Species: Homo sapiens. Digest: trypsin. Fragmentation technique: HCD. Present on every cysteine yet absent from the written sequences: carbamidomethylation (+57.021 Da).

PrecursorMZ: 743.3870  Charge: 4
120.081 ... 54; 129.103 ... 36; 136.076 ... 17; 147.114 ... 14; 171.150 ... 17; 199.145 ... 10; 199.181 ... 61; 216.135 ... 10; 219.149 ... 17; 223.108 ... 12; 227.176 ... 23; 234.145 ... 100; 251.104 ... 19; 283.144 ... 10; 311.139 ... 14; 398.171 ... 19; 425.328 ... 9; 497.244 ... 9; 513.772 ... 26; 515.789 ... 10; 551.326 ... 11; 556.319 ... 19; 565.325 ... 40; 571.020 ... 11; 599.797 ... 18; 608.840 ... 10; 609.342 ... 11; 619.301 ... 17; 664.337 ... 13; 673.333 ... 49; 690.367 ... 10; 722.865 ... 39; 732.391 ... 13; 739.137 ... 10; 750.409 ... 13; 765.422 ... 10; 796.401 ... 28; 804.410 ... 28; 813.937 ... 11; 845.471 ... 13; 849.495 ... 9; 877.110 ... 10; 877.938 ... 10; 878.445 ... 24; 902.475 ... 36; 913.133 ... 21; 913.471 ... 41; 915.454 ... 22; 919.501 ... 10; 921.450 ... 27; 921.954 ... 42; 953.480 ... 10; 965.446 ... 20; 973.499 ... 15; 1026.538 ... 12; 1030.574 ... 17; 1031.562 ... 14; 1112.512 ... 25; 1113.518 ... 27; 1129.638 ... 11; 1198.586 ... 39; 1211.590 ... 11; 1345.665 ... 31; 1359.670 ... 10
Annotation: 147.114: y1 +K; 234.145: y2 +S; 765.422: y6; 1026.538: y8 +FN; 513.772: y8^2; 1198.586: y10 +GD; 599.797: y10^2; 1345.665: y11 +F; 673.333: y11^2; 722.865: y12^2 +V; 796.401: y13^2 +F; 877.938: y14^2 +Y; 921.450: y15^2 +S; 877.110: y21^3; 915.454: y22^3 +D; 227.176: b2 +II; 902.475: b7; 1030.574: b8 +K; 515.789: b8^2; 1129.638: b9 +V; 565.325: b9^2; 608.840: b10^2 +S; 690.367: b11^2 +Y; 913.133: b22^3; 129.103: y1-H2O; 216.135: y2-H2O; 609.342: b5-NH3; 556.319: b9-H2O^2; 199.181: a2; 739.137: p-NH3^4; 223.108: SY-CO internal; 251.104: SY internal; 283.144: YF-CO internal; 311.139: YF internal; 398.171: SYF internal; 497.244: VSYF internal; 120.081: imm. F; 136.076: imm. Y; 913.471: b22^3 13C; 921.954: y15^2 13C
Shortlist:
#1 IIDQRFEKVSYFVFGDFNFRLDSK - 99%
Formula: C140H204N34O38; Monoisotopic mass: 2969.5076 Da; Precursor error: +3.8 ppm; Share of listed intensity explained: 74%; Cleavages seen: 14 of 23; Protein: Inositol polyphosphate-5-phosphatase A (INPP5A, Q14642); Position in protein: 217-240; Organism: Homo sapiens; Precursor neutral mass: 2969.519 Da; Residues the ladder does not order: Q4-E7, G15-D16, F17-N18, F19-D22